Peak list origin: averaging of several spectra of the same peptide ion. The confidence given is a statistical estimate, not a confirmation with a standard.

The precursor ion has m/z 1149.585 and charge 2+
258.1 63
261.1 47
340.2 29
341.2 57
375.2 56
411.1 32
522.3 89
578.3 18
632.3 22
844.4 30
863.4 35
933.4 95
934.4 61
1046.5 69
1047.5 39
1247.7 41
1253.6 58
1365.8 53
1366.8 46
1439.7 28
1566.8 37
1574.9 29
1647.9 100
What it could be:
1. FIFDAMHAITGAYAGPIFVEK [90%]
PTMs: none
Formula: C110H160N24O28S
Monoisotopic mass: 2297.1555 Da
Share of listed intensity explained: 60%
Bonds covered: 6 of 20
Residues whose order the peaks leave open: F1-I2, F3-A8, T10-G15, P16-I17, V19-K21
Fragment annotation: 933.4 is b8, 522.3 is y4, 1046.5 is b9, 258.1 is y2-H2O, 934.4 is b8 13C, 375.2 is y3, 1365.8 is y13, 261.1 is b2, 1366.8 is y13 13C, 1047.5 is b9 13C, 1566.8 is b15, 844.4 is b7-H2O

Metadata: Species sampled: Zea mays. The method of fragmentation was HCD. Fragments were measured at unit resolution, so match them within 0.5 m/z.